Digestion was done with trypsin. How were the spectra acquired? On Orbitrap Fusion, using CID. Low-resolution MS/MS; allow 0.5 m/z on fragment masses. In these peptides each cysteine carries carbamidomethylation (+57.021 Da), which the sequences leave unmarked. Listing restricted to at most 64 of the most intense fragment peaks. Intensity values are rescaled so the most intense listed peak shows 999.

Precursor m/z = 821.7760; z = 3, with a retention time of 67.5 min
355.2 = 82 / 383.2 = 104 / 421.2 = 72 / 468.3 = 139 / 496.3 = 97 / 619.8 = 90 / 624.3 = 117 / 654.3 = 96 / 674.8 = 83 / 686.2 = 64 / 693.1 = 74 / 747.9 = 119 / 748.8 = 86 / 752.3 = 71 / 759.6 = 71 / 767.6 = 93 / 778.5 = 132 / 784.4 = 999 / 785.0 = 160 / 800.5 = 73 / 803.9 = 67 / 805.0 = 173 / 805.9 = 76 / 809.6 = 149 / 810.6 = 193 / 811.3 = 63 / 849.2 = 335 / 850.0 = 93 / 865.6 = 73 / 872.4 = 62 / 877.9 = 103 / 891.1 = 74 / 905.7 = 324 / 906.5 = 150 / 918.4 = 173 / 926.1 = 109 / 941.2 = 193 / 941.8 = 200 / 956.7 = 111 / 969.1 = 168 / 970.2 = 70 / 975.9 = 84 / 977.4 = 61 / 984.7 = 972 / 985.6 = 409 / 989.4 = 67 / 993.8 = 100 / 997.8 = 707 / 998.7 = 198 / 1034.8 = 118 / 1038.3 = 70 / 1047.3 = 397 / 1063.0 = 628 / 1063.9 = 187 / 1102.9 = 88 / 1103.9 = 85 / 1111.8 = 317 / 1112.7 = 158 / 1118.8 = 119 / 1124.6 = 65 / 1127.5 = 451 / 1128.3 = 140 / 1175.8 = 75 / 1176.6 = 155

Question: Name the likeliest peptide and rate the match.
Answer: LPEGVSALSDEQLMQLKNTYVK (near certain, 99%)

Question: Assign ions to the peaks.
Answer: 624.3 y(5), 752.3 y(6), 865.6 y(7), 993.8 y(8), 1124.6 y(9), 747.9 y(12)^2+, 849.2 y(14)^2+, 905.7 y(15)^2+, 941.2 y(16)^2+, 984.7 y(17)^2+, 1063.0 y(19)^2+, 1127.5 y(20)^2+, 1175.8 y(21)^2+, 784.4 y(21)^3+, 496.3 b(5), 654.3 b(7), 767.6 b(8), 977.4 b(18)^2+, 468.3 a(5)

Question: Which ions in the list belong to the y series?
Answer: y5, y6, y7, y8, y9, y12, y14, y15, y16, y17, y19, y20 and y21.

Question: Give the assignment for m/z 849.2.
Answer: Ion: y(14)^2+. m/z: 849.2. Corresponds to the last 14 residues (SDEQLMQLKNTYVK), charge 2+.

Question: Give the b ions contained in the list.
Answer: b5, b7, b8 and b18.